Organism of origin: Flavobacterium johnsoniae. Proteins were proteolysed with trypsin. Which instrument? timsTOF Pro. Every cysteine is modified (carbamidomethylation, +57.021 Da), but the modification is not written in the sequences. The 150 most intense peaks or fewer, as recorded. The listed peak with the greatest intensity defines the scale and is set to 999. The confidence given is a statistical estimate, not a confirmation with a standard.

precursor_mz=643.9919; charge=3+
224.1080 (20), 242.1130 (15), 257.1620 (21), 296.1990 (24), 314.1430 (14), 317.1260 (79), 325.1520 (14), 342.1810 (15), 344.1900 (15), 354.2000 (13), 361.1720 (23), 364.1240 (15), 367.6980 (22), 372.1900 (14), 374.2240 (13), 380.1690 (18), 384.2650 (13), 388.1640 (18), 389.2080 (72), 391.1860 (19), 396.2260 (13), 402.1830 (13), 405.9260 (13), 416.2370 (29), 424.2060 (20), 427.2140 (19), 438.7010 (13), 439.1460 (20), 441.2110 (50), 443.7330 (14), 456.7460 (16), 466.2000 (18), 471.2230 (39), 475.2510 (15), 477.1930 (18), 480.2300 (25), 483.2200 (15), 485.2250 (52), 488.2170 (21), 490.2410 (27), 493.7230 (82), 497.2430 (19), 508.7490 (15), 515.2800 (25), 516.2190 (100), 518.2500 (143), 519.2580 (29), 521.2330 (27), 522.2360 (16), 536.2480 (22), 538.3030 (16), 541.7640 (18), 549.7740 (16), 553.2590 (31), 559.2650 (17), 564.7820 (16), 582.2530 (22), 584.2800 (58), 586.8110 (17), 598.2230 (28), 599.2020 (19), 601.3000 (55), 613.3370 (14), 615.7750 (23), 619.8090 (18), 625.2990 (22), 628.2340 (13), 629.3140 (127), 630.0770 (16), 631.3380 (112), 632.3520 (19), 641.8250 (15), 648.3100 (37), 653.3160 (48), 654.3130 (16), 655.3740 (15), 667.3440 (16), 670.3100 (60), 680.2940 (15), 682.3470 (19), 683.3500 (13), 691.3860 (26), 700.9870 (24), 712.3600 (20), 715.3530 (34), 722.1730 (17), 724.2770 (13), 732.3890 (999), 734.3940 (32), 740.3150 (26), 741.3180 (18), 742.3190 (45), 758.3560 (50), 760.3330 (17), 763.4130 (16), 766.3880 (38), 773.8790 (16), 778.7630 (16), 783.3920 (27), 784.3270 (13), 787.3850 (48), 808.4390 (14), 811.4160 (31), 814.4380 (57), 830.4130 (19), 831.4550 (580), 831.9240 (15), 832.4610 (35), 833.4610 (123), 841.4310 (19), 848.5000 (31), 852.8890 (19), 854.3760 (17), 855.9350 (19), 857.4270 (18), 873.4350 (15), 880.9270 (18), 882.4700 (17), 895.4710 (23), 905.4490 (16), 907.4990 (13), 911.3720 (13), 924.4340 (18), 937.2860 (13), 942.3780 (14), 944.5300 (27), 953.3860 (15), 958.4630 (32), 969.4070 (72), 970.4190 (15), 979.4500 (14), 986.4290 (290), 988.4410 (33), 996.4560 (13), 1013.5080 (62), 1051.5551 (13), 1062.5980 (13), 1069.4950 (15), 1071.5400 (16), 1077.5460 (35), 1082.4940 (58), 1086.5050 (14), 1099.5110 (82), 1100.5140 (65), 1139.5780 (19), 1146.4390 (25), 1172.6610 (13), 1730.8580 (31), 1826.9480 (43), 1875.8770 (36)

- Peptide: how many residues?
  A total of 17 residues.

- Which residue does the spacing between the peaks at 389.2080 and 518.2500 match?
  Observed difference: 129.0420. Matching residue: glutamate (E). Residue mass: 129.0426.

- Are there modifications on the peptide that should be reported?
  No modifications to list.

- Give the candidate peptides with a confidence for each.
  NAMAQIENNLVTIENQK (very strong)

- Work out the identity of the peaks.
  317.1260 b_3, 372.1900 y_3-NH3, 388.1640 b_4, 389.2080 y_3, 416.2370 y_7++, 516.2190 b_5, 518.2500 y_4, 519.2580 y_4 iso1, 586.8110 y_10++, 613.3370 y_5-H2O, 629.3140 b_6, 631.3380 y_5, 715.3530 y_6-NH3, 732.3890 y_6, 758.3560 b_7, 814.4380 y_7-NH3, 831.4550 y_7, 832.4610 y_7 iso1, 854.3760 b_8-H2O, 944.5300 y_8, 969.4070 b_9-NH3, 970.4190 b_9-NH3 iso1, 986.4290 b_9, 1082.4940 b_10-NH3, 1099.5110 b_10, 1100.5140 b_10 iso1